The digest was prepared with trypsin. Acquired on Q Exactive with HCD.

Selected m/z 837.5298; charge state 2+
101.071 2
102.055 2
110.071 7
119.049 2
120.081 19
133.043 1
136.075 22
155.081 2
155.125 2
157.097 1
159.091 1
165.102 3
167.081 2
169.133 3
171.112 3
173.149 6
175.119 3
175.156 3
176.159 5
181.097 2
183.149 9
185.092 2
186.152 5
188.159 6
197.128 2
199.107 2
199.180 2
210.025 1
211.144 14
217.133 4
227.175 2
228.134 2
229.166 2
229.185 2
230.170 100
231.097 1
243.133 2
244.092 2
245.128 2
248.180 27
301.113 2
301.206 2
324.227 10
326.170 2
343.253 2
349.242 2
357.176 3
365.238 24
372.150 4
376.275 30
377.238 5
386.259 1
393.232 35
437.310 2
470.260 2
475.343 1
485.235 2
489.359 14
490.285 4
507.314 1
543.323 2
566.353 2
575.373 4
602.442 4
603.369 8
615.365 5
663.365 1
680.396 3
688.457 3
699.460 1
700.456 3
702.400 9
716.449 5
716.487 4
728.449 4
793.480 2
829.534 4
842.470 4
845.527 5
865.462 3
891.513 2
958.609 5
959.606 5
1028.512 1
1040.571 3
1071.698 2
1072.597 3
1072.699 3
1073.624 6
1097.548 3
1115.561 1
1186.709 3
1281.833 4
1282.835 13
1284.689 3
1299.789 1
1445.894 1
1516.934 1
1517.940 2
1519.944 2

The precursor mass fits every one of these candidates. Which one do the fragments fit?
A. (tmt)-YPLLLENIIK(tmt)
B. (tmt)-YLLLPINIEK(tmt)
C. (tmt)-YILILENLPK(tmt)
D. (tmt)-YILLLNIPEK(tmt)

A = (tmt)-YPLLLENIIK(tmt).

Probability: 99%
Matched peaks: 376.275 y1, 489.359 y2, 602.442 y3, 716.487 y4, 845.527 y5, 958.609 y6, 1071.698 y7, 1281.833 y9, 393.232 b1, 490.285 b2, 603.369 b3, 716.449 b4, 829.534 b5, 699.460 y4-NH3, 365.238 a1, 575.373 a3, 688.457 a4, 324.227 PLL internal, 357.176 LEN internal, 437.310 PLLL internal, 470.260 LLEN internal, 566.353 PLLLE internal, 680.396 PLLLEN internal, 102.055 Imm-E, 136.075 Imm-Y, 230.170 whole tag, 959.606 y6 M+1